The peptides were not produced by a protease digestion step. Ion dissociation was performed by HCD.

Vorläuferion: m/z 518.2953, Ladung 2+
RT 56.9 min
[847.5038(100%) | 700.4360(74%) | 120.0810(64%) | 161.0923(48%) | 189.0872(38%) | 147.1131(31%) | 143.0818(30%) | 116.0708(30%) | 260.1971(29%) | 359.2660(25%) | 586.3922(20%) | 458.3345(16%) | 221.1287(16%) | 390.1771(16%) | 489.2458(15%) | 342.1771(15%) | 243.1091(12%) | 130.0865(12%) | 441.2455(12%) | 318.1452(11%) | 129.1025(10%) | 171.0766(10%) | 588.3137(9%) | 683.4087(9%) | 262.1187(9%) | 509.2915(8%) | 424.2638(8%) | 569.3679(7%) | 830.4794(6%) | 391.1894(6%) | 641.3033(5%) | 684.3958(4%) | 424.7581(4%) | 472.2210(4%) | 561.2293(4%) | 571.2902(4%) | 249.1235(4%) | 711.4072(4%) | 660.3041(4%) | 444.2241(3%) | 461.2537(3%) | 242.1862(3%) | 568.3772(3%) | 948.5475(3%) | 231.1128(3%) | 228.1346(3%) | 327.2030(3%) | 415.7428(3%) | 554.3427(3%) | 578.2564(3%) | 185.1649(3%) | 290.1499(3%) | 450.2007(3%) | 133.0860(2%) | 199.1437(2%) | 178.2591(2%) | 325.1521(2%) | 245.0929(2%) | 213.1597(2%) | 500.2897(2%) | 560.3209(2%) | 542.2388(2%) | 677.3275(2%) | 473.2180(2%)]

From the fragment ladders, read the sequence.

The precursor ion at m/z 518.2953 carries charge 2+, so its neutral mass is 1034.576 Da.

y ladder as read from the C-terminus, with water plus a proton (19.018) as the base:
y1 147.1131: +128.0953 = K
y2 260.1971: +113.0840 = L/I
y3 359.2660: +99.0689 = V
y4 458.3345: +99.0685 = V
y5 586.3922: +128.0577 = Q
y6 700.4360: +114.0438 = N
y7 847.5038: +147.0678 = F
y8 948.5475: +101.0437 = T
End of the y ladder to MH+: 87.04 = S

b series | from N-terminus | start H+ (1.007):
b2 189.0872: +188.0799 = maybe G + M, or S + T; order not shown
b4 450.2007: +261.1135 = maybe F + N; order not shown
b5 578.2564: +128.0557 = Q
b6 677.3275: +99.0711 = V
MH+ less water exceeds the last b ion by 340.25, corresponding to a gap that this step does not resolve

Peptide matched to the spectrum: STFNQVVLK, computed mass 1034.576 Da. Note that the steps do not separate L from I.

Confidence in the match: 99%
Explained peaks:
- Imm-F, 120.0810
- y(1)-H2O, 129.1025
- y(1)-NH3, 130.0865
- y(1), 147.1131
- a(2), 161.0923
- b(2)-H2O, 171.0766
- internal VL-CO, 185.1649
- b(2), 189.0872
- internal VV, 199.1437
- internal VL, 213.1597
- internal TF-CO, 221.1287
- internal QV, 228.1346
- internal TF-H2O, 231.1128
- y(2)-H2O, 242.1862
- internal NQ, 243.1091
- internal TF, 249.1235
- y(2), 260.1971
- internal FN, 262.1187
- b(3)-H2O, 318.1452
- internal QVV, 327.2030
- internal NQV, 342.1771
- y(3), 359.2660
- internal FNQ, 390.1771
- y(7)-NH3²⁺, 415.7428
- internal NQVV, 441.2455
- b(4), 450.2007
- y(4), 458.3345
- internal FNQV, 489.2458
- parent-H2O²⁺, 509.2915
- b(5)-NH3, 561.2293
- y(5)-NH3, 569.3679
- b(5), 578.2564
- y(5), 586.3922
- b(6)-NH3, 660.3041
- b(6), 677.3275
- y(6)-NH3, 683.4087
- y(6), 700.4360
- y(7)-NH3, 830.4794
- y(7), 847.5038
- y(8), 948.5475